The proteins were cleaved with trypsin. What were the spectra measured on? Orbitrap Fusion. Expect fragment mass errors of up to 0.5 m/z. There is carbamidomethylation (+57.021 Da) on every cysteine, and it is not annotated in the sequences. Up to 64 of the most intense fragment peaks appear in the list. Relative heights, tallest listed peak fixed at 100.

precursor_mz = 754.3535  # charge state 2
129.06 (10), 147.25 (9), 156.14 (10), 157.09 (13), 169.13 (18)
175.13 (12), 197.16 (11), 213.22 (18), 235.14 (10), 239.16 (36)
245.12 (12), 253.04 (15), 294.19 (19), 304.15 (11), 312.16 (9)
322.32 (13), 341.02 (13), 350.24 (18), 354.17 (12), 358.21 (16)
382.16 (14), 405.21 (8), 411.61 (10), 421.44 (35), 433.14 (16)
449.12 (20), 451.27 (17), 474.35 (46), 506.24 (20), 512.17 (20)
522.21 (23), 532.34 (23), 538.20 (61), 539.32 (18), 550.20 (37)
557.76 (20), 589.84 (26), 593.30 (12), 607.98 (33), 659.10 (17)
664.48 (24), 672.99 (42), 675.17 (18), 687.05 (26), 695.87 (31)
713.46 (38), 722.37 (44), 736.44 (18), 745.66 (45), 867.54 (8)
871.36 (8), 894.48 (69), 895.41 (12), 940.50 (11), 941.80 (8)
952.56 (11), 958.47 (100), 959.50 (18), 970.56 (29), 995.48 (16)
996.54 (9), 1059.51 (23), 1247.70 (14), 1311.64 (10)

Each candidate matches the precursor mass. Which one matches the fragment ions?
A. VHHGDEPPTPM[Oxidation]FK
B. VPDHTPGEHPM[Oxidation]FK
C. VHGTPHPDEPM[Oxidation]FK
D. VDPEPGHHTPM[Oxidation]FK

B
Matched b and y ions by option: 8 for A, 13 for B, 6 for C and 6 for D.

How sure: 99%
Fragment ions:
- y1-18, 129.06
- y1, 147.25
- a2, 169.13
- b2, 197.16
- y2 or b3-18, 294.19
- b3, 312.16
- b4, 449.12
- a5, 522.21
- b5-18, 532.34
- y4, 538.20
- y4 13C, 539.32
- b5, 550.20
- b11^2, 607.98
- y5, 675.17
- prec-18^2, 745.66
- y8-18, 940.50
- b9-18, 952.56
- y8, 958.47
- y8 13C, 959.50
- b9, 970.56
- y9, 1059.51
- y11, 1311.64